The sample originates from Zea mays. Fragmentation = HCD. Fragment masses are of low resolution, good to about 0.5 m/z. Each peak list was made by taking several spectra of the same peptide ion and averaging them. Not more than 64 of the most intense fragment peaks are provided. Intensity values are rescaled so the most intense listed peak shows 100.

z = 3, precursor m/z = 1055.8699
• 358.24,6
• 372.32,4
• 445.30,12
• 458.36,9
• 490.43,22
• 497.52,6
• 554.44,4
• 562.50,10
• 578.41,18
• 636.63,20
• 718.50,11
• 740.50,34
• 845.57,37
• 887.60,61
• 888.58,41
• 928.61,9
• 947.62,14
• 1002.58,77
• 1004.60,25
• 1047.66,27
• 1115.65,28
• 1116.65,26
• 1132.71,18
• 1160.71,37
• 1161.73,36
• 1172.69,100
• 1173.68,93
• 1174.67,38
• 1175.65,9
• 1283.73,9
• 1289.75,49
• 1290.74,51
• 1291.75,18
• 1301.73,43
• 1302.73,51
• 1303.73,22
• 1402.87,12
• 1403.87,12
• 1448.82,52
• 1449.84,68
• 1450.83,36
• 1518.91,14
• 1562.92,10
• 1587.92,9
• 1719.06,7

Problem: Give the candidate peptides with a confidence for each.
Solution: RTLSSTAQTTIEIDSLFEGIDFYSTITR
Conf.: 0.99

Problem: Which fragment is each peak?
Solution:
1172.69 y10
1173.68 y10 iso1
1002.58 y8
887.60 y7
1448.82 y12
1289.75 b12
1301.73 y11
888.58 y7 iso1
1160.71 b11
845.57 b8
740.50 y6
1115.65 y9
1047.66 b10
490.43 y4
636.63 b12-H2O++
1132.71 a11
1403.87 b13 iso1
1402.87 b13
1587.92 b15-NH3
1283.73 y11-H2O
458.36 b4
928.61 b9-H2O
372.32 y3-NH3

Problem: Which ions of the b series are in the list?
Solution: b4, b8, b10, b11, b12 and b13.